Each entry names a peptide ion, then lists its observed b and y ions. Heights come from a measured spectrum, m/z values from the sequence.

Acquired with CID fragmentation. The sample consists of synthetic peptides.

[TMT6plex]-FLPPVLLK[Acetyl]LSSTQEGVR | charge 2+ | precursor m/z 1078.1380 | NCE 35
• 331.209 ... 3 [y3]
• 377.239 ... 30 [b1]
• 490.323 ... 60 [b2]
• 587.375 ... 3 [b3]
• 588.310 ... 2 [y5]
• 689.358 ... 3 [y6]
• 690.447 ... 3 [b10^2]
• 776.390 ... 7 [y7]
• 783.497 ... 6 [b5]
• 784.487 ... 3 [b12^2]
• 833.480 ... 55 [y15^2]
• 863.422 ... 15 [y8]
• 890.022 ... 2 [y16^2]
• 896.581 ... 8 [b6]
• 976.506 ... 10 [y9]
• 1009.665 ... 4 [b7]
• 1146.611 ... 10 [y10]
• 1179.770 ... 6 [b8]
• 1259.695 ... 11 [y11]
• 1292.854 ... 5 [b9]
• 1372.779 ... 11 [y12]
• 1379.886 ... 2 [b10]
• 1471.848 ... 1 [y13]
• 1568.901 ... 12 [y14]
• 1665.953 ... 100 [y15]
• 1779.037 ... 10 [y16]
• 1825.067 ... 2 [b14]
• 1981.157 ... 2 [b16]

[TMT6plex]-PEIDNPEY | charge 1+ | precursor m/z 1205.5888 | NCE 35
• 456.266 ... 16 [b2]
• 569.350 ... 12 [b3]
• 684.377 ... 100 [b4]
• 798.419 ... 69 [b5]
• 895.472 ... 6 [b6]
• 1024.515 ... 32 [b7]

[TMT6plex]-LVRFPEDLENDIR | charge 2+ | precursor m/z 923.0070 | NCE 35
• 288.203 ... 50 [y2]
• 343.254 ... 5 [b1]
• 403.230 ... 1 [y3]
• 442.323 ... 4 [b2]
• 517.273 ... 10 [y4]
• 543.811 ... 6 [b7^2]
• 598.424 ... 8 [b3]
• 646.315 ... 1 [y5]
• 664.874 ... 1 [b9^2]
• 702.349 ... 2 [y11^2]
• 745.492 ... 5 [b4]
• 751.884 ... 3 [y12^2]
• 759.400 ... 89 [y6]
• 779.409 ... 25 [b11^2]
• 835.951 ... 11 [b12^2]
• 842.545 ... 1 [b5]
• 874.427 ... 15 [y7]
• 971.588 ... 14 [b6]
• 1086.615 ... 100 [b7]
• 1100.522 ... 9 [y9]
• 1199.699 ... 2 [b8]
• 1247.590 ... 7 [y10]
• 1328.741 ... 12 [b9]
• 1442.784 ... 3 [b10]
• 1557.811 ... 91 [b11]
• 1670.895 ... 5 [b12]

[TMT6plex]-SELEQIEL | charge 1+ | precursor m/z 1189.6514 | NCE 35
• 446.245 ... 12 [b2]
• 559.329 ... 13 [b3]
• 688.371 ... 39 [b4]
• 816.430 ... 100 [b5]
• 929.514 ... 92 [b6]
• 1058.557 ... 89 [b7]

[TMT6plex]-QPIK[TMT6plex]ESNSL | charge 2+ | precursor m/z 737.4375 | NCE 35
• 358.229 ... 45 [b1]
• 455.282 ... 1 [b2]
• 463.315 ... 10 [b4^2]
• 527.837 ... 22 [b5^2]
• 558.827 ... 7 [y8^2]
• 568.366 ... 8 [b3]
• 571.353 ... 12 [b6^2]
• 628.374 ... 36 [b7^2]
• 671.890 ... 34 [b8^2]
• 906.509 ... 9 [y6]
• 925.624 ... 1 [b4]
• 1019.593 ... 2 [y7]
• 1054.666 ... 2 [b5]
• 1116.646 ... 100 [y8]

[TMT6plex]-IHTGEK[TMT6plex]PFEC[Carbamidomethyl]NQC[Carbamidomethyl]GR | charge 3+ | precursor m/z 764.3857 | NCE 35
• 232.140 ... 2 [y2]
• 317.640 ... 1 [y5^2]
• 343.254 ... 21 [b1]
• 392.171 ... 4 [y3]
• 462.177 ... 2 [y7^2]
• 480.313 ... 17 [b2]
• 520.230 ... 4 [y4]
• 535.711 ... 2 [y8^2]
• 562.845 ... 64 [b6^2]
• 581.361 ... 9 [b3]
• 584.237 ... 4 [y9^2]
• 611.371 ... 6 [b7^2]
• 634.273 ... 11 [y5]
• 638.382 ... 8 [b4]
• 684.906 ... 19 [b8^2]
• 749.427 ... 61 [b9^2]
• 767.425 ... 4 [b5]
• 794.303 ... 21 [y6]
• 827.387 ... 4 [y11^2]
• 829.442 ... 7 [b10^2]
• 855.898 ... 25 [y12^2]
• 886.464 ... 10 [b11^2]
• 906.422 ... 38 [y13^2]
• 923.346 ... 10 [y7]
• 950.493 ... 11 [b12^2]
• 974.951 ... 100 [y14^2]
• 1030.508 ... 5 [b13^2]
• 1059.019 ... 30 [b14^2]
• 1070.414 ... 12 [y8]
• 1124.683 ... 3 [b6]
• 1167.467 ... 39 [y9]
• 1368.804 ... 4 [b8]
• 1524.725 ... 3 [y10]
• 1710.789 ... 1 [y12]

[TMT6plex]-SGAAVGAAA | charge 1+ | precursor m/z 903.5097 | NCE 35
• 317.202 ... 4 [b1]
• 374.224 ... 6 [b2]
• 445.261 ... 26 [b3]
• 516.298 ... 56 [b4]
• 587.315 ... 13 [y8]
• 615.366 ... 59 [b5]
• 672.388 ... 44 [b6]
• 743.425 ... 100 [b7]
• 814.462 ... 91 [b8]